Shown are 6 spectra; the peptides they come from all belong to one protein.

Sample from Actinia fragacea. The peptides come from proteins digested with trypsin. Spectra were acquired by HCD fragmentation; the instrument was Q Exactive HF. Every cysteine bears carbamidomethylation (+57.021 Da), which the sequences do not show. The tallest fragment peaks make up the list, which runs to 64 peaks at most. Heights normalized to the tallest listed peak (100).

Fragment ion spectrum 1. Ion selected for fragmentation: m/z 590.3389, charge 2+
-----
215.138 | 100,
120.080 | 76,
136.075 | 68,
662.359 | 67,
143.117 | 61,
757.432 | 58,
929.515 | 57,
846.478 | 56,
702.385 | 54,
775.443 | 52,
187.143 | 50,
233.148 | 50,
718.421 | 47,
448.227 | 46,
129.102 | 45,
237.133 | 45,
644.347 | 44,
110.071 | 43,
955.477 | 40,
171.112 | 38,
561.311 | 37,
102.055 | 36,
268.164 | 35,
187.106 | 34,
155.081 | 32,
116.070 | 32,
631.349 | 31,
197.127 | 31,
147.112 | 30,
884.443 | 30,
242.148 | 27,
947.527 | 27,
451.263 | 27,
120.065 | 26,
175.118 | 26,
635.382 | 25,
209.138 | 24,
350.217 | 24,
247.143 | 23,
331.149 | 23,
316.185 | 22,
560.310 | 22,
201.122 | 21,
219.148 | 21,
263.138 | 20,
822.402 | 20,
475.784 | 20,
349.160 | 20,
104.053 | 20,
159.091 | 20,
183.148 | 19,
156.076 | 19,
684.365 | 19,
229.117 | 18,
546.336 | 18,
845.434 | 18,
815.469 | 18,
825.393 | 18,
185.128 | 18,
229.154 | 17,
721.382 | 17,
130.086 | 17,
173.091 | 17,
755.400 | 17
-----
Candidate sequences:
#1 NPHVITIATLT, 99%
Explained peaks: y1-H2O at 102.055; immonium H at 110.071; y1 at 120.065; y2-H2O at 215.138; y2 at 233.148; y3-H2O at 316.185; b3-H2O at 331.149; b3 at 349.160; internal HVI at 350.217; b4 at 448.227; internal HVIT at 451.263; y9-H2O^2 at 475.784; b5 at 561.311; b6-H2O at 644.347; b6 at 662.359; b7-H2O at 757.432; b7 at 775.443; b8 at 846.478; b9-H2O at 929.515; b9 at 947.527

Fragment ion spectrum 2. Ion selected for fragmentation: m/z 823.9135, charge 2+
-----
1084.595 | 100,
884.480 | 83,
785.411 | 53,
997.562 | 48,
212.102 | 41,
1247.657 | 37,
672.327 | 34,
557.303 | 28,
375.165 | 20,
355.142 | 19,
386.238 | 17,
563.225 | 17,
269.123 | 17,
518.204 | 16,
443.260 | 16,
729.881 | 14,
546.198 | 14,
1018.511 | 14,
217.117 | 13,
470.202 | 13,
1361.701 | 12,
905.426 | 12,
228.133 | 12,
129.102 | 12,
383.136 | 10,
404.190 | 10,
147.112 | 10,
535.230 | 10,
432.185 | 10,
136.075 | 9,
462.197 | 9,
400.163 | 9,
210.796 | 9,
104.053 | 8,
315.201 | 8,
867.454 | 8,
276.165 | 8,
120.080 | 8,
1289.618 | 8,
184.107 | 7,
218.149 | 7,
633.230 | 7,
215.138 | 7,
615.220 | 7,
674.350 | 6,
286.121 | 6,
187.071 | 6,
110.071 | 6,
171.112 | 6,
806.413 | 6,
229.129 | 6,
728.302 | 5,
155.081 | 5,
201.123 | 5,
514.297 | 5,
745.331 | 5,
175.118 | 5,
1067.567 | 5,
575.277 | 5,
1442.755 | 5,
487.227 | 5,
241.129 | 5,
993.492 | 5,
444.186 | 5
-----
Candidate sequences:
#1 MGPNYSIVLDNGPAAK, 99%
Explained peaks: immonium M at 104.053; y1-H2O at 129.102; immonium Y at 136.075; y1 at 147.112; internal GP at 155.081; internal PN-CO at 184.107; y2-NH3 at 201.123; internal PN at 212.102; y2 at 218.149; internal GPN at 269.123; b3 at 286.121; internal PNY at 375.165; b4-NH3 at 383.136; y4 at 386.238; b4 at 400.163; internal GPNY at 432.185; y5 at 443.260; internal PNYS at 462.197; a5 at 535.230; b5-NH3 at 546.198; y6 at 557.303; b5 at 563.225; internal PNYSI at 575.277; b6-NH3 at 633.230; y7 at 672.327; internal PNYSIV at 674.350; y14^2 at 729.881; b7-H2O at 745.331; y8 at 785.411; y9-NH3 at 867.454; y9 at 884.480; y10 at 997.562; y11-NH3 at 1067.567; y11 at 1084.595; y12 at 1247.657; y13 at 1361.701

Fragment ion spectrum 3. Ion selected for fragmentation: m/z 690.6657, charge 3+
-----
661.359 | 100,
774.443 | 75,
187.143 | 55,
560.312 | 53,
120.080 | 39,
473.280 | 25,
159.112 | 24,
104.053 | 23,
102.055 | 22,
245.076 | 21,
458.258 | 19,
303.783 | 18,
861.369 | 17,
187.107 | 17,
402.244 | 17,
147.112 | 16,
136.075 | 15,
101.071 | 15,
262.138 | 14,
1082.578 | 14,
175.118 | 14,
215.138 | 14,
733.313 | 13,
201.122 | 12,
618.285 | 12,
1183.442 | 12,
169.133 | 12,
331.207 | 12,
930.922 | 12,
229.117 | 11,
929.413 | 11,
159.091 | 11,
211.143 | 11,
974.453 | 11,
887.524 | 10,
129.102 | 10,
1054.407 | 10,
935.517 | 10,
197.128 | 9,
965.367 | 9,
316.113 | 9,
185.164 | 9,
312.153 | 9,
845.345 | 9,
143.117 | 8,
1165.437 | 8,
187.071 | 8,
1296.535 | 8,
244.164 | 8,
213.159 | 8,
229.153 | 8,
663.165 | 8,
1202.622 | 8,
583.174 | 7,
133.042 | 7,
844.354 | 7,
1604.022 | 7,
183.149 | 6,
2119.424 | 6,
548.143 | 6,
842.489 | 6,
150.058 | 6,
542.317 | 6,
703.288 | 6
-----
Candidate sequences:
#1 SVGSDCYVADEIITSAAGVR, 99%
Explained peaks: immonium E at 102.055; immonium C(cam) at 133.042; immonium Y at 136.075; a2 at 159.112; y1 at 175.118; internal AD at 187.071; b2 at 187.107; internal IT-CO at 187.143; internal IT-H2O at 197.128; internal IT at 215.138; internal DE at 245.076; internal ADE at 316.113; y3 at 331.207; y4 at 402.244; y5 at 473.280; y6 at 560.312; y7 at 661.359; y8 at 774.443; y9 at 887.524; b10 at 1054.407; b11-H2O at 1165.437; b11 at 1183.442; y12 at 1202.622; b12 at 1296.535

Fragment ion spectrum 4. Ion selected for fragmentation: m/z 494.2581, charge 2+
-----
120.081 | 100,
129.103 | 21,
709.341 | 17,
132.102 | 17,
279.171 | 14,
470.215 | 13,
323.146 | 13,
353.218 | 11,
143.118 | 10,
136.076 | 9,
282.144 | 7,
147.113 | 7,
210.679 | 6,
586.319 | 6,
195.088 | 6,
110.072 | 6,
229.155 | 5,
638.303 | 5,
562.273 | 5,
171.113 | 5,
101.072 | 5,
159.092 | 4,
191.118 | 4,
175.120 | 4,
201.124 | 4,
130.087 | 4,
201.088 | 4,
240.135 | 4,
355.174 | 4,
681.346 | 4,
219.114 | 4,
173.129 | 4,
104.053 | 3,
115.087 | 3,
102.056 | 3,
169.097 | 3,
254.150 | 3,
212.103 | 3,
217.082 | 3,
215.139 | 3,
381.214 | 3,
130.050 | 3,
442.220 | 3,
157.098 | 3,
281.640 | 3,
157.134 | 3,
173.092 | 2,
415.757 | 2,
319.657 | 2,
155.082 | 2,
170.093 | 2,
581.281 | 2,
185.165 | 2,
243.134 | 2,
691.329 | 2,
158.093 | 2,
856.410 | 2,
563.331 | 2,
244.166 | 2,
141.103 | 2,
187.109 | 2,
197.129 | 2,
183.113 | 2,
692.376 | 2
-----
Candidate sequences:
#1 GHQFPAAFL, 99%
Explained peaks: immonium Q at 101.072; immonium H at 110.072; immonium F at 120.081; y1 at 132.102; internal PA-CO at 141.103; internal PA at 169.097; internal AF-CO at 191.118; b2 at 195.088; internal AF at 219.114; internal PAA at 240.135; y2 at 279.171; b6^2 at 319.657; b3 at 323.146; b7^2 at 355.174; a4 at 442.220; b4 at 470.215; b6 at 638.303; a7 at 681.346; b7-H2O at 691.329; b7 at 709.341; b8 at 856.410

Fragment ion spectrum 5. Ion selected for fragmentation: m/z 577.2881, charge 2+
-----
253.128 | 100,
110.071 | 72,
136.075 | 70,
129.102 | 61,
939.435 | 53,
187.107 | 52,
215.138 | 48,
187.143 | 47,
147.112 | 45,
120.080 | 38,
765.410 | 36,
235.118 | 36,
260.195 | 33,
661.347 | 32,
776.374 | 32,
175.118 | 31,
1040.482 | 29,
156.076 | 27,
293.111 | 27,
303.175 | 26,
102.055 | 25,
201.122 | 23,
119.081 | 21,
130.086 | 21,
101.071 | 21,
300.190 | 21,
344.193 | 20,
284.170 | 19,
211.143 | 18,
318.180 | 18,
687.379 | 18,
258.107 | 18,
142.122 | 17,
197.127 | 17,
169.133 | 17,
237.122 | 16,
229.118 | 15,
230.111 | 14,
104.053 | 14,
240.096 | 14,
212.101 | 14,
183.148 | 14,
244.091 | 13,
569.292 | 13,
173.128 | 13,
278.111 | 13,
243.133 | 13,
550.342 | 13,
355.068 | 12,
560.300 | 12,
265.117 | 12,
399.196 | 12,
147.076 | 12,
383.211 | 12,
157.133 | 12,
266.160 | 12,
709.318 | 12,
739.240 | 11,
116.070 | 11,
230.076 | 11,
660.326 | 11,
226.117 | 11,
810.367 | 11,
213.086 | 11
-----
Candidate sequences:
#1 ITYDTGGADIK, 99%
Explained peaks: y1-H2O at 129.102; y1-NH3 at 130.086; immonium Y at 136.075; y1 at 147.112; a2 at 187.143; b2-H2O at 197.127; b2 at 215.138; internal GAD at 244.091; y2 at 260.195; y6 at 560.300; y7 at 661.347; y8 at 776.374; y9 at 939.435; y10 at 1040.482

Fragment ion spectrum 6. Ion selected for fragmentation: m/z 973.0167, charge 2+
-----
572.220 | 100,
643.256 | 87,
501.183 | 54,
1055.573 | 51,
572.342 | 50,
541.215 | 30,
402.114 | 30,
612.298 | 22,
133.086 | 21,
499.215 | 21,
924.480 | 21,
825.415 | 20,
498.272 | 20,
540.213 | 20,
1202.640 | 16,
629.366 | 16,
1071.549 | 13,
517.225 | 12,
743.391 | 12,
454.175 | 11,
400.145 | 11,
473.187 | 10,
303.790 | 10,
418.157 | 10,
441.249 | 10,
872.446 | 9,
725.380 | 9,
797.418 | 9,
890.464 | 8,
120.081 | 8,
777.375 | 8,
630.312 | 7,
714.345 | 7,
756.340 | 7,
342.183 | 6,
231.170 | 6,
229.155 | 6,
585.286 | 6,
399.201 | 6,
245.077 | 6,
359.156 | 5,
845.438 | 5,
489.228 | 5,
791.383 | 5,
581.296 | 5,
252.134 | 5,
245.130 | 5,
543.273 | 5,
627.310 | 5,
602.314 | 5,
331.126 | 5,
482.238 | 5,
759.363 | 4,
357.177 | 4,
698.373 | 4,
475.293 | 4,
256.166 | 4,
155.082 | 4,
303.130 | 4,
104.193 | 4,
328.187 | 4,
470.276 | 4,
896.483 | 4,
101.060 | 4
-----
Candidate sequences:
#1 SAGSDVLLFPLSEGPPFVI, 99%
Explained peaks: immonium F at 120.081; y2 at 231.170; internal GPP at 252.134; b4 at 303.130; internal DVL at 328.187; internal AGSD at 331.126; internal PPF at 342.183; internal GSDV at 359.156; internal GPPF at 399.201; b5-H2O at 400.145; b5 at 418.157; internal PPFV at 441.249; y4 at 475.293; a6 at 489.228; b6-H2O at 499.215; b6 at 517.225; y5 at 572.342; internal PLSEGP at 581.296; a7 at 602.314; b7-H2O at 612.298; y6 at 629.366; b7 at 630.312; b8-H2O at 725.380; b8 at 743.391; y8 at 845.438; b9-H2O at 872.446; b9 at 890.464; y10 at 1055.573; y11 at 1202.640

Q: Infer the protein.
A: Aminopeptidase W07G4.4 (LOC116302420, A0A6P8IMG4, Actinia tenebrosa).

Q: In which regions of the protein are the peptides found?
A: SAGSDVLLFPLSEGPPFVI (55-73), ITYDTGGADIK (264-274), SVGSDCYVADEIITSAAGVR (319-338), NPHVITIATLT (368-378), MGPNYSIVLDNGPAAK (385-400), GHQFPAAFL (454-462).

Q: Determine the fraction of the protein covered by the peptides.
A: 86 out of 514 residues (17%).